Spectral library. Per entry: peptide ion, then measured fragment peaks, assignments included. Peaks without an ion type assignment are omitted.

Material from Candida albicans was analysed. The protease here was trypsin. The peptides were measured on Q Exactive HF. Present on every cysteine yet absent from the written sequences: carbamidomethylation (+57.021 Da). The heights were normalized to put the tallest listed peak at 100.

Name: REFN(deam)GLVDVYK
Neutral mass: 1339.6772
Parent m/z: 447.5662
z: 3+
120.081 (rel. 8) (Imm-F)
129.102 (rel. 14) (y1-H2O)
130.086 (rel. 7) (y1-NH3)
136.076 (rel. 16) (Imm-Y)
147.113 (rel. 15) (y1)
187.107 (rel. 8) (int. VD-CO)
215.102 (rel. 11) (int. VD)
286.151 (rel. 12) (b2)
292.165 (rel. 5) (y2-H2O)
310.176 (rel. 46) (y2)
312.173 (rel. 5) (y5 2+)
314.170 (rel. 10) (int. VDV)
405.223 (rel. 7) (a3)
409.244 (rel. 18) (y3)
433.218 (rel. 14) (b3)
524.270 (rel. 62) (y4)
548.245 (rel. 29) (b4)
577.272 (rel. 18) (a5)
587.257 (rel. 3) (b5-H2O)
588.242 (rel. 3) (b5-NH3)
605.267 (rel. 100) (b5)
623.339 (rel. 57) (y5)
690.355 (rel. 26) (a6)
700.339 (rel. 9) (b6-H2O)
718.350 (rel. 45) (b6)
736.423 (rel. 6) (y6)
793.444 (rel. 4) (y7)
932.442 (rel. 3) (b8)
Match probability: 99%